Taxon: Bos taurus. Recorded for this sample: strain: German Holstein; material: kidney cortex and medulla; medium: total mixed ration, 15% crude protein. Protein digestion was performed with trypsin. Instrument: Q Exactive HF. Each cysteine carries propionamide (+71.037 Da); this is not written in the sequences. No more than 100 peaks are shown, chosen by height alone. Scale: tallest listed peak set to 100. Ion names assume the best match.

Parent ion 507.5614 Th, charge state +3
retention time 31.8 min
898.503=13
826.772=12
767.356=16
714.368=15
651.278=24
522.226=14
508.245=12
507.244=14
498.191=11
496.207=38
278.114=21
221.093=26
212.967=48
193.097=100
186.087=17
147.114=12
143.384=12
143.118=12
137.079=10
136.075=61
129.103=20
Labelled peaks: 129.103 y1-18, 136.075 Imm-Y, 137.079 Imm-Y+i, 147.114 y1, 186.087 GQ internal, 193.097 a2, 221.093 b2, 278.114 b3, 496.207 y4, 498.191 b5, 767.356 y7
Peptide matches: {"GYGYGQGAGTLSM(ox)DK": "90%"}
Formula: C64H97N17O24S
Calculated mass: 1519.6613 Da
Share of listed intensity explained: 65%
Bonds covered: 6 of 14
Observed mass: 1519.662 Da
Residues whose order the peaks leave open: G1-Y2, Y4-G5, Q6-A8, G9-L11, S12-D14